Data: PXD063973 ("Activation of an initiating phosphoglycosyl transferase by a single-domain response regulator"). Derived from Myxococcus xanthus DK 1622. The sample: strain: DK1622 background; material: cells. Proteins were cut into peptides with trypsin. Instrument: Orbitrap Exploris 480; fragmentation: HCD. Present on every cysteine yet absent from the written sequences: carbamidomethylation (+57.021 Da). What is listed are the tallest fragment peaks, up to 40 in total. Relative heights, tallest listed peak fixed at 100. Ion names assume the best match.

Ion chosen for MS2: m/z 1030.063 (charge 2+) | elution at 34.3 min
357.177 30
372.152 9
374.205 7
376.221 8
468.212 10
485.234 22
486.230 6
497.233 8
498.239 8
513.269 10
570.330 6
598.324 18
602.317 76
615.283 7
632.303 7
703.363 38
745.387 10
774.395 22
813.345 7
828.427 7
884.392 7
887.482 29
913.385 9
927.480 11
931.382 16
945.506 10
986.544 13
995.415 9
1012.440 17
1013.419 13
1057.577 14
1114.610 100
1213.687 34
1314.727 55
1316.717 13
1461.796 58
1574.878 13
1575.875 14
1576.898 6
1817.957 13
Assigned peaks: y4 at 376.221; y6 at 602.317; y7 at 703.363; y8 at 774.395; y9 at 887.482; y10 at 986.544; y11 at 1057.577; y12 at 1114.610; y13 at 1213.687; y14 at 1314.727; y15 at 1461.796; y16 at 1574.878; y18 at 1817.957; b3 at 357.177; b4 at 485.234; b5 at 598.324; b6 at 745.387; b8 at 945.506; b4-NH3 at 468.212; b7-H2O at 828.427; b8-H2O at 927.480; QDQ internal at 372.152; PEGTK internal at 513.269; y16 isotope at 1575.875
Possible sequences:
* LQDQLFTVGAVLATPEGTKA 90%
Formula: C92H151N23O30
Share of listed intensity explained: 81%
Bond coverage: 14 of 19
Protein: Corrinoid adenosyltransferase (MXAN_5941, Q1CZU5)
Species: Myxococcus xanthus
Precursor neutral mass: 2058.111 Da
Cleavage: one end was not made by the enzyme
Order not shown by the fragments: L1-Q2, P15-E16, G17-A20